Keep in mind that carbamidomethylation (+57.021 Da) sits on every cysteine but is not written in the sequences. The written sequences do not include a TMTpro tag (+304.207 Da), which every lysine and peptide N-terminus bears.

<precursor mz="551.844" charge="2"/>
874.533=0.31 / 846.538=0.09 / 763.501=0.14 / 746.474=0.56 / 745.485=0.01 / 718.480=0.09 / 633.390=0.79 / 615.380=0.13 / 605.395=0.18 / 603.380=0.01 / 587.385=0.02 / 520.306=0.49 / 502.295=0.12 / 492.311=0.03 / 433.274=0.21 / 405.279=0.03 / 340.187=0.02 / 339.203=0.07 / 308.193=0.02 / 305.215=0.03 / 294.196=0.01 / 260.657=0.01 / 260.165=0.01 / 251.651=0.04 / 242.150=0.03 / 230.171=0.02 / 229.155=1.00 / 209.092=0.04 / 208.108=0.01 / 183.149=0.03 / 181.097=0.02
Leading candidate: QSLLGAPL [almost certain, 98%]
Modifications: only the fixed ones
Calculated monoisotopic mass: 1101.6718 Da
Intensity explained: 91%
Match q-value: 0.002
Stretches of unproven order: G5-A6, P7-L8
Fragment matches:
y2 +PL	229.155
b1 +Q	433.274
b2 +S	520.306
b3 +L	633.390
b4 +L	746.474
b6 +GA	874.533
y4-H2O	339.203
b2-H2O	502.295
b3-H2O	615.380
a1	405.279
a2	492.311
a3	605.395
a4	718.480
a6	846.538
int LGA	242.150
intact tag	305.215

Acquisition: Organism: Mus musculus. The sample: multiplex: pooled TMTpro-16plex channels of mixed experimental conditions. Proteolytic enzyme: trypsin. The measurements used Orbitrap Eclipse as the mass spectrometer and HCD for fragmentation.